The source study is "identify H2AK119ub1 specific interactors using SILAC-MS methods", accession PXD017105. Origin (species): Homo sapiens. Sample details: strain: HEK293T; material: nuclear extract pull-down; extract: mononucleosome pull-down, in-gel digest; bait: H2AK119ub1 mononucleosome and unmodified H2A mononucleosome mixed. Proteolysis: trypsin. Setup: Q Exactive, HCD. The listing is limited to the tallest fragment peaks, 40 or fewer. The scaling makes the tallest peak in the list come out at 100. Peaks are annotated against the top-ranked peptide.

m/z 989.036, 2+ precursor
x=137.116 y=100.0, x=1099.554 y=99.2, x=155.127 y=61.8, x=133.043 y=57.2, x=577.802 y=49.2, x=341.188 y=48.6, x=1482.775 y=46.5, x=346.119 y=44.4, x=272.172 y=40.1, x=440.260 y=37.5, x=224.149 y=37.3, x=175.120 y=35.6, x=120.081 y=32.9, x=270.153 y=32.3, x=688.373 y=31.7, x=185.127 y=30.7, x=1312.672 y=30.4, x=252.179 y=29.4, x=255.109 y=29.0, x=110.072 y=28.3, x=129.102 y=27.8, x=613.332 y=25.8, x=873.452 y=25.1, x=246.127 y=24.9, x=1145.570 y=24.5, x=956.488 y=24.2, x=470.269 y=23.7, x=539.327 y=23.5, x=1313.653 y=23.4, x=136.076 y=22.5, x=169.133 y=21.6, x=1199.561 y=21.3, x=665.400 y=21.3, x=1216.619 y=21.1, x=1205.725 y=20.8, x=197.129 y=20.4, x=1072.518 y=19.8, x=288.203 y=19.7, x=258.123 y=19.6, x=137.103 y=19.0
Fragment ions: 155.127 is y1 +K(+8); 270.153 is y2 +D; 341.188 is y3 +A; 440.260 is y4 +V; 539.327 is y5 +V; 956.488 is y9; 1199.561 is y11 +QD; 1312.672 is y12 +L; 1482.775 is y14 +GL; 224.149 is b2 +SK(+8); 665.400 is b7; 137.116 is y1-H2O; 133.043 is immonium C(cam)
Rank 1: SK(+8)TGLGLLQDSGLC(cam)VVADK(+8), secure
Backbone bonds with an ion: 10 of 18
Order taken from the database: S1-K2, T3-L5, G6-L7, Q9-D10, S11-C14